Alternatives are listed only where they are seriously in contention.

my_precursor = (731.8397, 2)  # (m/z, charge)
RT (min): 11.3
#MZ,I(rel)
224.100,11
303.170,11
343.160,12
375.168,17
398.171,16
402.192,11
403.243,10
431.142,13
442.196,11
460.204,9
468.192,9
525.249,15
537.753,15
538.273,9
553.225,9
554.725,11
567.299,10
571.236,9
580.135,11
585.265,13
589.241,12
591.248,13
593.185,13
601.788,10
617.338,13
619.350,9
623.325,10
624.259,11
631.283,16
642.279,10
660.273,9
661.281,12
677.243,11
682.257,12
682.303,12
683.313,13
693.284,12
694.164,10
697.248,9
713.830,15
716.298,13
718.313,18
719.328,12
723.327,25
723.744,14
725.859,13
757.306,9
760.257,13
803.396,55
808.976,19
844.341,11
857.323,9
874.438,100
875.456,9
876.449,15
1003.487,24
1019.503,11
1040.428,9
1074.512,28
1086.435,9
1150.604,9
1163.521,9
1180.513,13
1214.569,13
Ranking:
* TGTEAEAADSGAVGAR 0.90
Chemical formula: C57H95N19O26; Theoretical neutral mass: 1461.6696 Da; Precursor error: -3.2 ppm; Share of listed intensity explained: 37%; Bonds covered: 6 of 15; Stretches of unproven order: T1-E4, A8-D9, S10-V13, G14-R16
Fragment ions:
mz,ion
874.438,y10
803.396,y9
1074.512,y12
723.327,precursor-NH3^2
1003.487,y11
537.753,y12^2
617.338,y7
343.160,internal-AEAA
589.241,b6
442.196,b5-H2O
303.170,y3
642.279,b7-H2O
571.236,b6-H2O
660.273,b7
460.204,b5

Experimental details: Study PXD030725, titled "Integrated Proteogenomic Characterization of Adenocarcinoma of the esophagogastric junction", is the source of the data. Sample species: Homo sapiens. Peptides were generated by digestion with trypsin. Acquired on autoflex.